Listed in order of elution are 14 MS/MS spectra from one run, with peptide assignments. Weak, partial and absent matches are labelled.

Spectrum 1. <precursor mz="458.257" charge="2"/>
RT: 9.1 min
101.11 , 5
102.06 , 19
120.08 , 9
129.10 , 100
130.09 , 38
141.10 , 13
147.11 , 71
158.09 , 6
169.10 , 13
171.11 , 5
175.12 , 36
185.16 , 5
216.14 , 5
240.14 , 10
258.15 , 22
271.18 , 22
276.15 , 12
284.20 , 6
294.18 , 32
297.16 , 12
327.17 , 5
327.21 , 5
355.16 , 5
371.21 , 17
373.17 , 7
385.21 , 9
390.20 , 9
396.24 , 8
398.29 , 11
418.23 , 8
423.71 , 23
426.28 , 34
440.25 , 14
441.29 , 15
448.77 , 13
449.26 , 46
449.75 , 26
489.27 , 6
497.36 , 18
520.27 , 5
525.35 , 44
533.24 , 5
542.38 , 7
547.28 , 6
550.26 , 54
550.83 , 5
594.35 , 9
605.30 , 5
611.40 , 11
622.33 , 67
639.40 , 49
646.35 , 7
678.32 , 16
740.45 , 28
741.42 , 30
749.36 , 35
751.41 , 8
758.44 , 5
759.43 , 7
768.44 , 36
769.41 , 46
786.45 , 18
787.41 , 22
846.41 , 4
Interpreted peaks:
  129.10 y1-H2O
  147.11 y1
  622.33 b5
  449.26 parent-H2O^2
  769.41 b6
  130.09 y1-NH3
  294.18 y2
  102.06 immonium E
  240.14 b2
  120.08 immonium F
  385.21 b6^2
  396.24 b3
  520.27 y4
  101.11 immonium K
  605.30 b5-NH3
Peptide call: (-17.03)-QKRPEFK
Reliability: 85%
Competing matches: nothing close
Modifications: cyclisation to pyroglutamate on the N-terminus; Share of listed intensity explained: 38%; Bonds covered: 4 of 6; Measured neutral mass: 914.499 Da
Probable co-eluting peptide: RGLVVNEK [z=2] - b3 327.21, y3 390.20, b4 426.28, y4 489.27, b5 525.35, b6 639.40, y7 758.44, b7 768.44

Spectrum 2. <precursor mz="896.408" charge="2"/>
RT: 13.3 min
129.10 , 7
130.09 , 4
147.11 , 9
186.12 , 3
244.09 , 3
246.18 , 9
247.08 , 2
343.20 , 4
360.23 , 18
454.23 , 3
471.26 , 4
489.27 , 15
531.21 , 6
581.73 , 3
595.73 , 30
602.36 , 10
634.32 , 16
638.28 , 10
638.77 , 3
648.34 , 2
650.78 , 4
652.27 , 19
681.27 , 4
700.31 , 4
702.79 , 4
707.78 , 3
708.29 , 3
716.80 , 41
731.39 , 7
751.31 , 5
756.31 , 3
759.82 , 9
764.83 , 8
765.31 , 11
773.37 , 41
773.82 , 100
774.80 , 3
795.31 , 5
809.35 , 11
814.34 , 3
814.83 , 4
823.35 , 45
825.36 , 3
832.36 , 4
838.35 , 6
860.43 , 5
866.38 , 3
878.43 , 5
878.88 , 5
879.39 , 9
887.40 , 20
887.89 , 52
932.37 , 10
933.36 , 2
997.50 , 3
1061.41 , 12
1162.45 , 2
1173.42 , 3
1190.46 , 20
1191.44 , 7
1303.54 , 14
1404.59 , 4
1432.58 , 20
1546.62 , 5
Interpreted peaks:
  773.82 b12^2
  887.89 parent-NH3^2
  823.35 b13^2
  716.80 b11^2
  773.37 y12^2
  595.73 b9^2
  1190.46 b9
  887.40 parent-H2O^2
  1432.58 b11
  652.27 b10^2
  360.23 y3
  634.32 y10^2
  489.27 y4
  1303.54 b10
  1061.41 b8
  765.31 b12-NH3^2
  932.37 b7
  602.36 y5
  147.11 y1
  246.18 y2
  731.39 y6
  129.10 y1-H2O
  531.21 b8^2
  1546.62 b12
  860.43 y7
  795.31 b6
  343.20 y3-NH3
  471.26 y4-H2O
  130.09 y1-NH3
  814.83 b13-NH3^2
  681.27 b5
  1404.59 a11
  997.50 y8
  708.29 b11-NH3^2
  244.09 internal EN
  707.78 b11-H2O^2
  1173.42 b9-NH3
  814.34 b13-H2O^2
  1162.45 a9
  247.08 b2
Peptide call: MDYDRNHEEIENVK
Reliability: 99%
Competing matches: nothing close
Modifications: none; Share of listed intensity explained: 83%; Bonds covered: 11 of 13; Measured neutral mass: 1790.801 Da

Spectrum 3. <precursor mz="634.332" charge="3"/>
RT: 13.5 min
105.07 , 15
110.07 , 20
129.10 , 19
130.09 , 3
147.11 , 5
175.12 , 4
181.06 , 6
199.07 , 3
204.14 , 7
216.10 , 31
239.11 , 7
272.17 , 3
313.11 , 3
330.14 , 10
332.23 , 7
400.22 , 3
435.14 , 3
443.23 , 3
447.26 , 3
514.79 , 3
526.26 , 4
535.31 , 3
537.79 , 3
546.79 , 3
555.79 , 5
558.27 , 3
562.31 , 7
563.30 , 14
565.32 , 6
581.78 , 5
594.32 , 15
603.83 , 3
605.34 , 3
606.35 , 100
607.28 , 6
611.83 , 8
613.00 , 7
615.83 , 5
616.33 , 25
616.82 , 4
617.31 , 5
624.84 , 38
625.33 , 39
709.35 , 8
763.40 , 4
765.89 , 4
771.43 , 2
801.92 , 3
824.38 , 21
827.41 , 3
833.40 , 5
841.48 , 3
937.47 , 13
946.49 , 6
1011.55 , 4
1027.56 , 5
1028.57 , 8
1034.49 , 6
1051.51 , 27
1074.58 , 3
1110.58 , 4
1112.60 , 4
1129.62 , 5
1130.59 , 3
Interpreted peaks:
  110.07 immonium H
  129.10 y1-H2O
  613.00 parent-CH4SO^3
  946.49 y8
  147.11 y1
  833.40 y7
  537.79 y9^2
  1074.58 y9
  827.41 b7
  130.09 y1-NH3
Peptide call: HM(+15.99)KSDIVKLDNTINEK
Reliability: 90%
Competing matches: nothing close
Modifications: oxidation on M2; Share of listed intensity explained: 12%; Bonds covered: 4 of 15; Measured neutral mass: 1899.974 Da
Probable co-eluting peptide: SQNLDDFDKGK [z=2] - y2 204.14, b2 216.10, b3 330.14, y3 332.23, b4 443.23, y4 447.26, y6 709.35, y7 824.38, y8 937.47, y9 1051.51

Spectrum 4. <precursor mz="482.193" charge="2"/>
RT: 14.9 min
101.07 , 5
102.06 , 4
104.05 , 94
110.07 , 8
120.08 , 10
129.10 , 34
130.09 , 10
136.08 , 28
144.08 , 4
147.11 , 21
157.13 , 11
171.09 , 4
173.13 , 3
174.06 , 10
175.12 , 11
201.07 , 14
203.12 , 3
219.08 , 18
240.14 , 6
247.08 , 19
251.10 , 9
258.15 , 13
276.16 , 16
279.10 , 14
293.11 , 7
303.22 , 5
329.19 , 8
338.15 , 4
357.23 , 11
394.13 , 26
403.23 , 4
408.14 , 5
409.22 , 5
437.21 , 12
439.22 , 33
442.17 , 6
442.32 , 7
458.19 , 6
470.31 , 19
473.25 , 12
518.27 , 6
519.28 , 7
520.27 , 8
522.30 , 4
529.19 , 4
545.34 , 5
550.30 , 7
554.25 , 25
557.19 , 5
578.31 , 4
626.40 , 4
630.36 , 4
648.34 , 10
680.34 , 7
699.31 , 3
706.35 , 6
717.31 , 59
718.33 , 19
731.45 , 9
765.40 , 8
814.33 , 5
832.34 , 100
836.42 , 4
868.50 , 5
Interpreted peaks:
  832.34 y6
  104.05 immonium M
  717.31 y5
  129.10 y1-H2O
  439.22 y3
  136.08 immonium Y
  394.13 internal DYD
  554.25 y4
  147.11 y1
  247.08 b2
  219.08 a2
  276.16 y2
  279.10 internal DY
  258.15 y2-H2O
  130.09 y1-NH3
  251.10 internal DY-CO
  293.11 internal YE
  814.33 y6-H2O
  557.19 internal DYDY
  408.14 internal DYE
  102.06 immonium E
  699.31 y5-H2O
Peptide call: MDYDYEK
Reliability: 99%
Competing matches: nothing close
Modifications: none; Share of listed intensity explained: 64%; Bonds covered: 6 of 6; Measured neutral mass: 962.371 Da
Probable co-eluting peptide: RTVIVGM(+15.99)DTAHSVLEKR [z=4] - y1 175.12, y2 303.22, b3 357.23, b4 470.31, y4 545.34, b6 626.40, y6 731.45, y7 868.50

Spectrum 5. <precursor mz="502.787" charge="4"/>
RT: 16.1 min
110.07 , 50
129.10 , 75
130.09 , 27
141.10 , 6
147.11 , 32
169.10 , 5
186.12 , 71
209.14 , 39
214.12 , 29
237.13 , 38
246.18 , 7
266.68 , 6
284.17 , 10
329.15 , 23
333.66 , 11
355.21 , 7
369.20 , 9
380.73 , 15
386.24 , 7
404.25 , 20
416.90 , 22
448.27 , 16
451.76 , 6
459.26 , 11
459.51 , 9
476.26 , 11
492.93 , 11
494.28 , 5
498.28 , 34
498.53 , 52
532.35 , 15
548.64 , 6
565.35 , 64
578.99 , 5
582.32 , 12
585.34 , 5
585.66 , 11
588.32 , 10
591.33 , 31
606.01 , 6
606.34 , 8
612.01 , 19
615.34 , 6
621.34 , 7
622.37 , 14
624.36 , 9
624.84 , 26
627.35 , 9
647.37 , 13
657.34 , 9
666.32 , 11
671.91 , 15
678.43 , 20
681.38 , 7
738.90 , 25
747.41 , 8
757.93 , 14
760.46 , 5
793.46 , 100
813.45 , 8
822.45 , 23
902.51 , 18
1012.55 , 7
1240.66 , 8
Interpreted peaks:
  129.10 y1-H2O
  186.12 internal KG
  498.53 parent-NH3^4
  110.07 immonium H
  209.14 a2
  237.13 b2
  498.28 parent-H2O^4
  147.11 y1
  591.33 y16^3
  130.09 y1-NH3
  624.84 b11^2
  738.90 b13^2
  822.45 y15^2
  416.90 b11^3
  404.25 y4
  448.27 y12^3
  532.35 y5
  380.73 y7^2
  671.91 y12^2
  757.93 y14^2
  622.37 y11^2
  647.37 y6
  333.66 b6^2
  492.93 b13^3
  666.32 b6
  476.26 b4-H2O
  588.32 b16^3
  624.36 y17^3
  813.45 y15-H2O^2
  681.38 b12^2
  621.34 b17^3
  246.18 y2
  386.24 y4-H2O
  266.68 y5^2
  548.64 y15^3
  760.46 y7
Peptide call: HVKEGDVLRVDLDKGTVK
Reliability: 99%
Competing matches: nothing close
Modifications: none; Share of listed intensity explained: 64%; Bonds covered: 12 of 17; Measured neutral mass: 2007.119 Da

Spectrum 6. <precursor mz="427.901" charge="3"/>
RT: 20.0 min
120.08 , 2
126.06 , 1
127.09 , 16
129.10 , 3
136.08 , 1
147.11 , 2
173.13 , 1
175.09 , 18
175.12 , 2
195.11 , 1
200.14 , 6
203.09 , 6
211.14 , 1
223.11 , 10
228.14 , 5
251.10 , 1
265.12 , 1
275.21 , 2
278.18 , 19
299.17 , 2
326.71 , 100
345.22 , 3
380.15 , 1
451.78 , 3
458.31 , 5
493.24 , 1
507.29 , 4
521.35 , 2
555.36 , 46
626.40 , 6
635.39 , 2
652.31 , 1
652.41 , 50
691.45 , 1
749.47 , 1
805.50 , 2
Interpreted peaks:
  223.11 a2
  507.29 y9-H2O^2
  451.78 y8^2
  129.10 y1-H2O
  521.35 y4
  120.08 immonium F
  805.50 y7
  275.21 y2
  147.11 y1
  136.08 immonium Y
  251.10 b2
  691.45 y6
Peptide call: SYEPNGLFVKK
Reliability: 90%
Competing matches: nothing close
Modifications: none; Share of listed intensity explained: 10%; Bonds covered: 7 of 10; Measured neutral mass: 1280.681 Da

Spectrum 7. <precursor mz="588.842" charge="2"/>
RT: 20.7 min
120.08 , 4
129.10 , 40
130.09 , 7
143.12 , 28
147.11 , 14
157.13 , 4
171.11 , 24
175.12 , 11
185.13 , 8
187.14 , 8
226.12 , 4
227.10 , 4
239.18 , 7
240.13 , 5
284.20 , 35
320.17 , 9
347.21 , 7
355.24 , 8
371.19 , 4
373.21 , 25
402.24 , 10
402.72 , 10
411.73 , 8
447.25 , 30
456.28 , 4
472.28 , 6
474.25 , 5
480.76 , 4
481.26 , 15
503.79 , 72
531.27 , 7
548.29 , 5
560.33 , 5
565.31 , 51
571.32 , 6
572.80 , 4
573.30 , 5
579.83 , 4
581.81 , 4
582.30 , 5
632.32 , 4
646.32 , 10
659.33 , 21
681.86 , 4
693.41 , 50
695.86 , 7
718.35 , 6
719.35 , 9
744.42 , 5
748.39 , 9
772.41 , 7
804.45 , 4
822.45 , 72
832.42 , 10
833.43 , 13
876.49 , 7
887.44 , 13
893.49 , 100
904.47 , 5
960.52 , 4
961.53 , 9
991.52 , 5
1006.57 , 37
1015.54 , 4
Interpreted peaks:
  893.49 y7
  503.79 y8^2
  822.45 y6
  565.31 y4
  693.41 y5
  1006.57 y8
  284.20 b3
  447.25 y7^2
  143.12 a2
  171.11 b2
  175.12 y1
  402.24 y3
  402.72 y6-H2O^2
  185.13 internal LA
  355.24 b4
  411.73 y6^2
  347.21 y5^2
  560.33 y9^2
  579.83 parent-H2O^2
  157.13 internal LA-CO
Peptide call: GLLAEKYNIR
Reliability: 99%
Competing matches: nothing close
Modifications: none; Share of listed intensity explained: 62%; Bonds covered: 8 of 9; Measured neutral mass: 1175.669 Da
Probable co-eluting peptide: RYPGGQLDKFEVPEK [z=3] - y1 147.11, b2 320.17, y3 373.21, y4 472.28, b4 474.25, b5 531.27, b6 659.33, b7 772.41, y7 876.49, b8 887.44

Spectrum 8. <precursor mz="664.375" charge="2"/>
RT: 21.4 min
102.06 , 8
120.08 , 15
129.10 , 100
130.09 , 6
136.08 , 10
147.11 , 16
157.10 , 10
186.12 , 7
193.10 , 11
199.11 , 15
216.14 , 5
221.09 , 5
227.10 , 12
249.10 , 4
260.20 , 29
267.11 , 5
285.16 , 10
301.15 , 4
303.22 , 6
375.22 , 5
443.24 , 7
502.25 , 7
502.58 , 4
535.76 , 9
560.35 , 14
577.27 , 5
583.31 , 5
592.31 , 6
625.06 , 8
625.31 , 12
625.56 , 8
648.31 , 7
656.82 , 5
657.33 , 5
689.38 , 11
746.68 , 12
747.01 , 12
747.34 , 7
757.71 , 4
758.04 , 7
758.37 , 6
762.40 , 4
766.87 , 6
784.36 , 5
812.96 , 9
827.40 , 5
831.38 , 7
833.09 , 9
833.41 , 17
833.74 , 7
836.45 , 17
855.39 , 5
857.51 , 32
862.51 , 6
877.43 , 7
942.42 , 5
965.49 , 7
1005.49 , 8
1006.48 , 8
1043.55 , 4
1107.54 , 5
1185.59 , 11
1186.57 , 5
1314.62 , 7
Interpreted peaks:
  129.10 y1-H2O
  857.51 y8
  147.11 y1
  625.31 b6
  285.16 b3
  102.06 immonium E
  130.09 y1-NH3
Peptide call: IGNWPGVTVEKK
Reliability: 90%
Competing matches: nothing close
Modifications: none; Share of listed intensity explained: 29%; Bonds covered: 4 of 11; Measured neutral mass: 1326.735 Da
Probable co-eluting peptide: GVPEGKENEASKIEGYEFEGKDLK [z=4] - b2 157.10, y2 260.20, y3 375.22, y6 689.38, y7 836.45, y8 965.49, y11 1314.62

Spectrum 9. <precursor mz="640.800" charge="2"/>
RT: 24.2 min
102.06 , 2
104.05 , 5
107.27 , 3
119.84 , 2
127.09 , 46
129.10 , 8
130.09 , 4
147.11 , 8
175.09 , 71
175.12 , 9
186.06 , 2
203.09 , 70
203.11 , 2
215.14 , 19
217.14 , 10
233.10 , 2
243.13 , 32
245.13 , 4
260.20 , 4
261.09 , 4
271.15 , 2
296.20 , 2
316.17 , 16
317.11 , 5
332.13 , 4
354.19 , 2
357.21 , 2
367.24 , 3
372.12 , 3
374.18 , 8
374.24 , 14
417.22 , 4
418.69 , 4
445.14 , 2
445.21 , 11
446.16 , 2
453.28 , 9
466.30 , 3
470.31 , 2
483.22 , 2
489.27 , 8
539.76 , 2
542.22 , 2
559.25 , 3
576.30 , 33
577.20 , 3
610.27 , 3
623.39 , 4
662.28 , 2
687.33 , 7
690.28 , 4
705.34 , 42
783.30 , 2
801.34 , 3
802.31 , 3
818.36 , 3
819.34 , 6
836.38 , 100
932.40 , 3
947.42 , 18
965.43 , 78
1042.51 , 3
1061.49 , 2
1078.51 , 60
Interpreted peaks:
  836.38 y7
  965.43 y8
  175.09 a2
  203.09 b2
  1078.51 y9
  705.34 y6
  576.30 y5
  243.13 internal LE
  215.14 internal LE-CO
  947.42 y8-H2O
  316.17 b3
  374.24 y3
  445.21 b4
  217.14 internal ML-CO
  374.18 internal MLE
  489.27 y4
  129.10 y1-H2O
  147.11 y1
  687.33 y6-H2O
  104.05 immonium M
  317.11 internal SDN
  260.20 y2
  418.69 y7^2
  130.09 y1-NH3
  245.13 internal ML
  261.09 internal EM
  417.22 a4
  102.06 immonium E
  1061.49 y9-NH3
  357.21 y3-NH3
  539.76 y9^2
  483.22 y8^2
  233.10 internal EM-CO
Peptide call: AMLEMESDNLK
Reliability: 99%
Competing matches: nothing close
Modifications: none; Share of listed intensity explained: 82%; Bonds covered: 9 of 10; Measured neutral mass: 1279.585 Da

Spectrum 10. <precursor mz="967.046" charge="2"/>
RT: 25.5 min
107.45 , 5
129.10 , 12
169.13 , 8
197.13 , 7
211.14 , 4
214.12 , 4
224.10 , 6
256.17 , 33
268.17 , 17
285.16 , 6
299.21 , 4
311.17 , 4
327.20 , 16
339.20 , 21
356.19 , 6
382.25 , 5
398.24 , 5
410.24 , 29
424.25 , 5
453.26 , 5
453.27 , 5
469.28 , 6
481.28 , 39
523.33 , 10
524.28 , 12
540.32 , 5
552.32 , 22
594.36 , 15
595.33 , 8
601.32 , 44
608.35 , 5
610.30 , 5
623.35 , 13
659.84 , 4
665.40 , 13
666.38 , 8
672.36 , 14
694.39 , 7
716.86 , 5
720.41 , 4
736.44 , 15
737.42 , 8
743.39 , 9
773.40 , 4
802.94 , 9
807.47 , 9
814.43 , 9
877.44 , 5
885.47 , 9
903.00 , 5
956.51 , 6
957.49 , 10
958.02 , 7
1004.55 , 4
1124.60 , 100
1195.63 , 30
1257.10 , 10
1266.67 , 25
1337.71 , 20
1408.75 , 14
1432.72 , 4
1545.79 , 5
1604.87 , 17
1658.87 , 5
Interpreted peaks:
  129.10 y1-H2O
  885.47 b15-NH3^2
  958.02 parent-H2O^2
  716.86 b12^2
  1658.87 b14
  877.44 b7
  610.30 b10^2
  1545.79 b13
  773.40 b13^2
  1432.72 b12
  659.84 b11^2
Peptide call: LYIRDTDVENVNILKK
Reliability: 90%
Competing matches: nothing close
Modifications: none; Share of listed intensity explained: 8%; Bonds covered: 6 of 15; Measured neutral mass: 1932.077 Da
Probable co-eluting peptide: AAIAPVAAAAPAAAAAAPVEEK [z=2] - b3 256.17, b4 327.20, b5 424.25, b6 523.33, b7 594.36, y5 601.32, b8 665.40, y6 672.36, b9 736.44, y7 743.39, b10 807.47, y8 814.43, y10 956.51, y12 1124.60, y13 1195.63, y14 1266.67, y15 1337.71, y16 1408.75, y18 1604.87

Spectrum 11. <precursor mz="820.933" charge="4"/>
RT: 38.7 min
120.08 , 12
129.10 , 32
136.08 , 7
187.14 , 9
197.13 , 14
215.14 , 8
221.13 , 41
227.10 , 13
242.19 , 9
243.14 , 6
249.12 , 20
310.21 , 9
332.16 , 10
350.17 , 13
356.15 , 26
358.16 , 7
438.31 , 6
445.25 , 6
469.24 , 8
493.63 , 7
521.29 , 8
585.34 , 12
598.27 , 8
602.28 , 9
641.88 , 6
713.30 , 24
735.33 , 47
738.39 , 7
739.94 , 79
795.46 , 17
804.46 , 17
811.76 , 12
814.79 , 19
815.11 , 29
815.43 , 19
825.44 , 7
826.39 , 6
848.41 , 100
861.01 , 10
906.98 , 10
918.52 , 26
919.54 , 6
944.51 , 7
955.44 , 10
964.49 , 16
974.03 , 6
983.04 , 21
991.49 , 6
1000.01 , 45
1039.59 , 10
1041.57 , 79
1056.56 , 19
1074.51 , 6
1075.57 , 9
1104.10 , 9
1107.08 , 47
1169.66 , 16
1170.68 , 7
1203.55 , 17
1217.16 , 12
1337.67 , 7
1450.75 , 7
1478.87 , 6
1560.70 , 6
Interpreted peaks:
  848.41 b7
  1041.57 y10
  739.94 y14^2
  735.33 b6
  918.52 y17^2
  356.15 internal PEE
  713.30 internal PEELED
  983.04 y18^2
  795.46 y15-H2O^2
  1203.55 b10
  804.46 y15^2
  1169.66 y11
  197.13 internal PV
  227.10 internal PE
  1217.16 y22^2
  585.34 y11^2
  120.08 immonium F
  811.76 y22^3
  861.01 y16^2
  1039.59 y19^2
  242.19 internal IK
  310.21 internal PVI
  602.28 b10^2
  1104.10 y20^2
  215.14 internal EI-CO
  598.27 internal PEELE
  521.29 y10^2
  944.51 y9
  358.16 internal LED
  493.63 y14^3
  641.88 y12^2
  1074.51 b9
  438.31 internal PVIK
  1560.70 b13
  1478.87 y14
  974.03 y18-H2O^2
  243.14 internal EI
Peptide call: MRGNFEIPEELEDIEPVIKPGAEVINVSR
Reliability: 45%
Competing matches: MRGNFEIPEELEDIEPVLKPGAEVINVSR, 45%
Leucine and isoleucine cannot be told apart here.
Measured neutral mass: 3279.703 Da
Probable co-eluting peptide: TFTIADYAKLDFDEDSGKIALK [z=3] - b2 249.12, b3 350.17, y10 1075.57, y12 1337.67, y13 1450.75

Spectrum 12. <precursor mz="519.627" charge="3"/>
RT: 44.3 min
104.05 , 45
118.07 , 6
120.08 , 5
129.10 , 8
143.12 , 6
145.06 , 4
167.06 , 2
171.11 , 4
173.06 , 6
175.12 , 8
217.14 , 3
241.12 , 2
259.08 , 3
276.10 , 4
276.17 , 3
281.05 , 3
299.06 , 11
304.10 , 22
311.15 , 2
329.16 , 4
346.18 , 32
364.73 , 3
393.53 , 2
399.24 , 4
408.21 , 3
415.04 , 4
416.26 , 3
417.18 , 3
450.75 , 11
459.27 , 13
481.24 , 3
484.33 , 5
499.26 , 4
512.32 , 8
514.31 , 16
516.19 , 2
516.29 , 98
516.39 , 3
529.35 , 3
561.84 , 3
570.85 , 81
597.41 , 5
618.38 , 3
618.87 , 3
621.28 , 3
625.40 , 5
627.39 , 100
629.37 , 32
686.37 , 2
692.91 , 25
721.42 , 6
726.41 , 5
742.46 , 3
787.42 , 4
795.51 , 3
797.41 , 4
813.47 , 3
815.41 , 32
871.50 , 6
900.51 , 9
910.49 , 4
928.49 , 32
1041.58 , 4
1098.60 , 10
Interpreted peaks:
  627.39 y11^2
  516.29 y5
  570.85 y10^2
  104.05 immonium M
  629.37 y6
  815.41 b7
  346.18 y3
  928.49 b8
  692.91 y12^2
  304.10 b3
  514.31 y9^2
  459.27 y4
  1098.60 b10
  900.51 a8
  175.12 y1
  871.50 y8
  173.06 b2
  721.42 y13^2
  143.12 internal LG-CO
  145.06 a2
  499.26 y5-NH3
  399.24 internal LRE
  1041.58 b9
  787.42 a7
  171.11 internal LG
  276.10 a3
  329.16 y3-NH3
  408.21 b7^2
  417.18 b4
  742.46 y7
  561.84 y10-H2O^2
  618.87 y11-NH3^2
  618.38 y11-H2O^2
  686.37 b6
Peptide call: DGMILRELLGLGNR
Reliability: 99%
Competing matches: nothing close
Modifications: none; Share of listed intensity explained: 83%; Bonds covered: 12 of 13; Measured neutral mass: 1555.859 Da

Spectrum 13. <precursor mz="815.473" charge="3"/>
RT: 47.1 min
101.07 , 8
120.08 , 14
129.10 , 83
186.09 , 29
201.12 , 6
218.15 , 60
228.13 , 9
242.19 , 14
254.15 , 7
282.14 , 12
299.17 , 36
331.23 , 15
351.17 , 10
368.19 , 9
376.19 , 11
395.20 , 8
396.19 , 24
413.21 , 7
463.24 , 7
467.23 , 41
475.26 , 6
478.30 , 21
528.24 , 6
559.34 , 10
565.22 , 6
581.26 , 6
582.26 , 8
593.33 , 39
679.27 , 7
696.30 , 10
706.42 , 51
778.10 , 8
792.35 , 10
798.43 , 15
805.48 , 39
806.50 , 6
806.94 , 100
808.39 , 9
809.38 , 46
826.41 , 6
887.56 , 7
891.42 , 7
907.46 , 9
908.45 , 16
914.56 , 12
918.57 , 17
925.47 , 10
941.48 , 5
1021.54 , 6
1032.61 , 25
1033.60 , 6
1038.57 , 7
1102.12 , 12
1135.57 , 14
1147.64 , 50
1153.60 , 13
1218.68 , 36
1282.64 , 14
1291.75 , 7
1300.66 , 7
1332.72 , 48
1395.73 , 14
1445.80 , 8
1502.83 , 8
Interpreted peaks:
  129.10 y1-H2O
  242.19 b2
  1102.12 y19^2
  914.56 y16^2
  559.34 y5
  101.07 immonium Q
  1291.75 y11
  887.56 y8
  941.48 b8
Peptide call: IKEMDPLNIVYQLSKLPTLTK
Reliability: 90%
Competing matches: nothing close
Modifications: none; Share of listed intensity explained: 13%; Bonds covered: 6 of 20; Measured neutral mass: 2443.397 Da

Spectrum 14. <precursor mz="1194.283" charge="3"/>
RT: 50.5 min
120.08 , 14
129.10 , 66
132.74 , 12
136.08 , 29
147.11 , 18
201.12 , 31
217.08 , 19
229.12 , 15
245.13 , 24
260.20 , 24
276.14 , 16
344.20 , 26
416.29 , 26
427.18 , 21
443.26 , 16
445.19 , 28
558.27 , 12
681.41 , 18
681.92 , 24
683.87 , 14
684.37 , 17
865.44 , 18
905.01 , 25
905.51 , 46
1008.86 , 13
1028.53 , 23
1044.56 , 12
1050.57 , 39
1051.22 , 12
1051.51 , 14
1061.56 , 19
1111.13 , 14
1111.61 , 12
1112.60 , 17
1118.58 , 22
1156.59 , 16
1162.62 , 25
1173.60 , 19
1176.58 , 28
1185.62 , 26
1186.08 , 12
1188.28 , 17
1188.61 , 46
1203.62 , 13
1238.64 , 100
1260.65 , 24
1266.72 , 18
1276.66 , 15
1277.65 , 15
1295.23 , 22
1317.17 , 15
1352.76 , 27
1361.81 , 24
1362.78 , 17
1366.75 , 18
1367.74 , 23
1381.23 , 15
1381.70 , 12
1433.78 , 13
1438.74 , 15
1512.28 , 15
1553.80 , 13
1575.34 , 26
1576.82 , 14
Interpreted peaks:
  1238.64 y12
  129.10 y1-H2O
  905.51 y17^2 isotope
  1188.61 parent-NH3^3 isotope
  201.12 a2
  136.08 immonium Y
  445.19 b4
  1176.58 b10
  416.29 y4
  344.20 internal PFV
  905.01 y17^2
  260.20 y2
  1028.53 y10
  1367.74 y13 isotope
  427.18 b4-H2O
  1061.56 b9
  147.11 y1
  1366.75 y13
  865.44 y9
  684.37 y13^2 isotope
  1188.28 parent-NH3^3
  443.26 internal PFVV
  1276.66 b22^2
  229.12 b2
  683.87 y13^2
  120.08 immonium F
  558.27 b5
Peptide call: DISEIFDKIDNNFGYPFVVKPIYGGYGDGVLK via the M+1 peak
Reliability: 90%
Competing matches: nothing close
Modifications: none; Share of listed intensity explained: 52%; Bonds covered: 13 of 31; Measured neutral mass: 3579.827 Da (M+1 peak)

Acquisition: Species listed for the study: Nitratidesulfovibrio vulgaris str. Hildenborough and Methanococcus maripaludis S2. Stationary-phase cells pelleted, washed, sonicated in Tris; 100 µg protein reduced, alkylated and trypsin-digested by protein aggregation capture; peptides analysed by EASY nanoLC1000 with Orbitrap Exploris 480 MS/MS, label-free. Sample conditions: treatment: monoculture; material: whole cells; medium: CCMA medium, anaerobic, 37 °C; time: stationary phase. Proteins were cut into peptides with trypsin. Instrument: Orbitrap Exploris 480, HCD.